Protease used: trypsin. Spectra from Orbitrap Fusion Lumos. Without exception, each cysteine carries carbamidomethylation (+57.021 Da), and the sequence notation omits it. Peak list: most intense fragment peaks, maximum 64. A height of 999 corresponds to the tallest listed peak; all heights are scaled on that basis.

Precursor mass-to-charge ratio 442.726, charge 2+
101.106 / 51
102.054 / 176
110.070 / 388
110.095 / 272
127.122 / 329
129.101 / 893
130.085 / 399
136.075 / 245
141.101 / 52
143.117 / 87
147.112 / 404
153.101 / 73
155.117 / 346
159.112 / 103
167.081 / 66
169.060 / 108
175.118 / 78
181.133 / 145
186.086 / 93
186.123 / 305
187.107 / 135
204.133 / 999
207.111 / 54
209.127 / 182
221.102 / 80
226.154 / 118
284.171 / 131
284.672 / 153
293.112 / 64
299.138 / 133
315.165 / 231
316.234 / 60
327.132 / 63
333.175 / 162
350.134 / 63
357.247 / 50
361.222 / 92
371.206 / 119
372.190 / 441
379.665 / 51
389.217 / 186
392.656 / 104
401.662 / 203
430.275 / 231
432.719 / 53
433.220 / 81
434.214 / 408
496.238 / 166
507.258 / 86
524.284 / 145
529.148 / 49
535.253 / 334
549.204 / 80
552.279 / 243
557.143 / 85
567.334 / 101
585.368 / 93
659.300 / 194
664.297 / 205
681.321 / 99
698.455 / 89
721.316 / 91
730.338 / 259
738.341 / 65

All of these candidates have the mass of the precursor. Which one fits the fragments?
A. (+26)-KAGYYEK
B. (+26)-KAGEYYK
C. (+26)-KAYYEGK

Option C.

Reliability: probable, 90%
Labelled peaks: 101.106 K immonium | 102.054 E immonium | 127.122 a1 | 129.101 y1-18 | 130.085 y1-17 | 136.075 Y immonium | 147.112 y1 | 155.117 b1 | 186.123 y2-18 | 187.107 y2-17 | 204.133 y2 | 209.127 b2-17 | 226.154 b2 | 293.112 int YE | 299.138 int YY-28 | 315.165 y3-18 | 327.132 int YY | 333.175 y3 | 350.134 int YEG | 361.222 a3 | 371.206 b3-18 | 372.190 b3-17 | 389.217 b3 | 434.214 prec-17^2+ | 496.238 y4 | 524.284 a4 | 535.253 b4-17 | 552.279 b4 | 659.300 y5 | 664.297 b5-17 | 681.321 b5 | 721.316 b6-17 | 730.338 y6 | 738.341 b6